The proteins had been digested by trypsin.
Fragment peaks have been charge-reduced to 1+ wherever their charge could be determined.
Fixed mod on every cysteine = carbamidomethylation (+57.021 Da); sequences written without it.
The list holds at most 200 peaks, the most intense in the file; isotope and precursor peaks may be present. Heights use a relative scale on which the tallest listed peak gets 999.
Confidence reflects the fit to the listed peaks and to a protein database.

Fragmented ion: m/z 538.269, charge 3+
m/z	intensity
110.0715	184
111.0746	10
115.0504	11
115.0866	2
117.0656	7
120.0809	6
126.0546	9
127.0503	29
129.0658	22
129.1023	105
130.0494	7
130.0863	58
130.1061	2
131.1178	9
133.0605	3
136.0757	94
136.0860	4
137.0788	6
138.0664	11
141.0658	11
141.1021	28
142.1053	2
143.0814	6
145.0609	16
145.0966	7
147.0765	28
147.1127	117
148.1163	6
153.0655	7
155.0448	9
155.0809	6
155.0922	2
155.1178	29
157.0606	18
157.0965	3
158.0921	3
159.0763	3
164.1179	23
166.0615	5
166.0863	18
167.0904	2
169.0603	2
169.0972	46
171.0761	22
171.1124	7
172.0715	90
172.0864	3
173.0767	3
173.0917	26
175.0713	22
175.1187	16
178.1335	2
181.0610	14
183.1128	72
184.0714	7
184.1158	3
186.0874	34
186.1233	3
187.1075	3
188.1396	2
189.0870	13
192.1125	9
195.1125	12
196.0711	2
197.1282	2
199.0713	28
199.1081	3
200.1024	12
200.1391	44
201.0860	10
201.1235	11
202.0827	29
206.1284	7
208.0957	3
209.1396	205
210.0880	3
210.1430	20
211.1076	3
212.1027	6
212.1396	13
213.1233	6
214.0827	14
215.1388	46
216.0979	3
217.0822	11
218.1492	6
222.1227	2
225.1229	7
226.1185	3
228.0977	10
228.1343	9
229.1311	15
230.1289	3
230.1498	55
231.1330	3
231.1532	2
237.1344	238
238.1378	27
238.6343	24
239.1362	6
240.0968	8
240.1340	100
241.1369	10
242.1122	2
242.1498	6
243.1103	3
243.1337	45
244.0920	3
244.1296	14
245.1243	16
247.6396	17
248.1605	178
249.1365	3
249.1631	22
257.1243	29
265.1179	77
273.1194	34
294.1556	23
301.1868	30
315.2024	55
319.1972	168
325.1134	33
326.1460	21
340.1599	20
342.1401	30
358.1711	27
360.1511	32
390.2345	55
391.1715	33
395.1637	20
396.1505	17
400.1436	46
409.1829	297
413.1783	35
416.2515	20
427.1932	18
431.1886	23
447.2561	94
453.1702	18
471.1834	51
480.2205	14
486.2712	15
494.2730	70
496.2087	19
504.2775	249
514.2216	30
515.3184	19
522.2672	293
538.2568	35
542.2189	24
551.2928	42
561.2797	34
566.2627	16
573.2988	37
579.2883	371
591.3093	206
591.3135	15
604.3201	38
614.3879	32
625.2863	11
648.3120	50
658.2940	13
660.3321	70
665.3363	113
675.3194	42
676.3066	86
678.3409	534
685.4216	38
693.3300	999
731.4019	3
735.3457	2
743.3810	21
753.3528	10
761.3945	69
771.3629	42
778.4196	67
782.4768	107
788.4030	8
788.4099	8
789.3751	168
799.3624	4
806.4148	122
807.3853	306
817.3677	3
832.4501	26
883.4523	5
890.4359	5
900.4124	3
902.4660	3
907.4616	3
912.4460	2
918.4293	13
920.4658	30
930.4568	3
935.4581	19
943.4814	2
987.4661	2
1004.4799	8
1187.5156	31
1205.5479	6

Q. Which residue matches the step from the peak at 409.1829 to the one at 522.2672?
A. Observed 113.0843, residue mass 113.0841, matched to leucine or isoleucine (L/I).

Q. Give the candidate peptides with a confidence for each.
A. HVGDLGNIESSGGAATK
Estimated probability: 0.99
Competing matches: none close

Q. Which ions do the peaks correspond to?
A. 110.0715 Imm-H | 111.0746 Imm-H isotope | 115.0504 int(GG) | 115.0866 int(AA-CO) | 117.0656 int(SG-CO) | 127.0503 int(SG-H2O) | 129.0658 int(GA) | 129.1023 y1-H2O+ | 130.0863 y1-NH3+ | 130.1061 y1-H2O+ isotope | 143.0814 int(AA) | 145.0609 int(SG) | 145.0966 int(AT-CO) | 147.0765 int(SS-CO) | 147.1127 y1+ | 148.1163 y1+ isotope | 155.0809 int(AT-H2O) | 157.0606 int(SS-H2O) | 157.0965 int(VG) | 171.1124 int(LG) | 172.0715 int(GN) | 173.0767 int(GN) isotope | 173.0917 int(AT) | 175.0713 int(SS) | 184.0714 int(SGG-H2O) | 186.0874 int(GGA) | 187.1075 y4-NH3++ | 189.0870 int(ES-CO) | 199.0713 int(ES-H2O) | 200.1024 int(GAA) | 200.1391 int(NI-CO) | 202.0827 int(SGG) | 209.1396 a2+ | 210.1430 a2+ isotope | 215.1388 int(IE-CO) | 217.0822 int(ES) | 225.1229 int(IE-H2O) | 228.1343 int(NI) | 230.1498 y2-H2O+ | 231.1330 y2-NH3+ | 231.1532 y2-H2O+ isotope | 237.1344 b2+ | 238.1378 b2+ isotope | 243.1337 int(IE) | 244.1296 y6-NH3++ | 248.1605 y2+ | 249.1631 y2+ isotope | 257.1243 int(GGAA) | 273.1194 int(SGGA) | 294.1556 b3+ | 301.1868 y3-H2O+ | 319.1972 y3+ | 390.2345 y4+ | 391.1715 b4-H2O+ | 409.1829 b4+ | 447.2561 y5+ | 486.2712 y6-H2O+ | 494.2730 a5+ | 504.2775 y6+ | 522.2672 b5+ | 551.2928 a6+ | 561.2797 b6-H2O+ | 573.2988 y7-H2O+ | 579.2883 b6+ | 591.3093 y7+ | 665.3363 a7+ | 675.3194 b7-H2O+ | 676.3066 b7-NH3+ | 678.3409 y8+ | 693.3300 b7+ | 778.4196 a8+ | 788.4030 b8-H2O+ | 806.4148 b8+ | 807.3853 y9+ | 902.4660 y10-H2O+ | 907.4616 a9+ | 918.4293 b9-NH3+ | 920.4658 y10+ | 935.4581 b9+ | 1004.4799 b10-H2O+ | 1205.5479 b13-H2O+